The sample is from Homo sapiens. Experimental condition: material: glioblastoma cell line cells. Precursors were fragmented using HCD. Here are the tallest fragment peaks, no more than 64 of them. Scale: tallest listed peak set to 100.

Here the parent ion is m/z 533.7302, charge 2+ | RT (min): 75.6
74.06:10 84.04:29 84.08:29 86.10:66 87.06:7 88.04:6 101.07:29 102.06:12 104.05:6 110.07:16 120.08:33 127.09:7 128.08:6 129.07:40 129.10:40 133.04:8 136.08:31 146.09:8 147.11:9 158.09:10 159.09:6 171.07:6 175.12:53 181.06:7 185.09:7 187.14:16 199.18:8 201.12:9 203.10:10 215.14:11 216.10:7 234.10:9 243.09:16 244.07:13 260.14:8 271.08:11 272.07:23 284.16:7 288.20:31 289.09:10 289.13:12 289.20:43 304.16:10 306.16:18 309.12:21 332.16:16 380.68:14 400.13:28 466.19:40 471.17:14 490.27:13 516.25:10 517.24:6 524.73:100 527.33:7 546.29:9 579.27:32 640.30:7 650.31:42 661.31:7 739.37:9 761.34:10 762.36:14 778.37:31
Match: QC[Carbamidomethyl]QALC[Carbamidomethyl]MR
Confidence: 99%
Mods: carbamidomethylation on C2 and carbamidomethylation on C6 | Error: -5.6 ppm | Source protein: Ras and Rab interactor 1 (RIN1, Q13671) | Neutral mass: 1065.446 Da
What each peak is: 84.04 = imm. Q-NH3, 86.10 = imm. L/I, 101.07 = a1, 104.05 = imm. M, 133.04 = imm. C(cam), 158.09 = y1-NH3, 175.12 = y1, 271.08 = b2-H2O, 272.07 = b2-NH3, 289.09 = b2, 289.13 = y2-NH3, 306.16 = y2, 400.13 = b3-NH3, 466.19 = y3, 471.17 = b4-NH3, 524.73 = p-H2O²⁺, 579.27 = y4, 650.31 = y5, 761.34 = y6-NH3, 778.37 = y6